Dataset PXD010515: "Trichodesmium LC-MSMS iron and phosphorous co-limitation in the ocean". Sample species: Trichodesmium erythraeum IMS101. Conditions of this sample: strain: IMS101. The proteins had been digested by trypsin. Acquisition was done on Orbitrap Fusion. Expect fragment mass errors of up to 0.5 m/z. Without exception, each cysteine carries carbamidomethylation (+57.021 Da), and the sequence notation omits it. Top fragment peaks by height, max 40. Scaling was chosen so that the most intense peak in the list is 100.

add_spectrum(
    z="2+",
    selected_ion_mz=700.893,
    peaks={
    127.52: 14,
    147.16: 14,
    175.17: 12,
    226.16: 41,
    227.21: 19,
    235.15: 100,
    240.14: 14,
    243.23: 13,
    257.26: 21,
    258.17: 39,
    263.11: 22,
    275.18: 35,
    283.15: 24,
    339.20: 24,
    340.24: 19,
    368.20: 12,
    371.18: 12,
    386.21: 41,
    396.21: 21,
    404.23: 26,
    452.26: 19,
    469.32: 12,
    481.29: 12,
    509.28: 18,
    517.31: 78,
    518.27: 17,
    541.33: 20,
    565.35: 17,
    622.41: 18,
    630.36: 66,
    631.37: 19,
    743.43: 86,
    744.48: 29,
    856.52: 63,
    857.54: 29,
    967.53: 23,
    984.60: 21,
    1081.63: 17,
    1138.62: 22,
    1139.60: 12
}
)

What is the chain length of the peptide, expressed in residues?
Number of residues: 12.

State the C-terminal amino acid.
Lysine, symbol K.

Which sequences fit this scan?
DFGPQLLILEQK - 99%

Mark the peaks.
  147.16 y1
  275.18 y2
  404.23 y3
  517.31 y4
  630.36 y5
  743.43 y6
  856.52 y7
  984.60 y8
  1081.63 y9
  541.33 y9++
  1138.62 y10
  263.11 b2
  258.17 y2-NH3
  386.21 y3-H2O
  967.53 y8-NH3
  235.15 a2
  518.27 y4 M+1
  631.37 y5 M+1
  744.48 y6 M+1
  857.54 y7 M+1
  1139.60 y10 M+1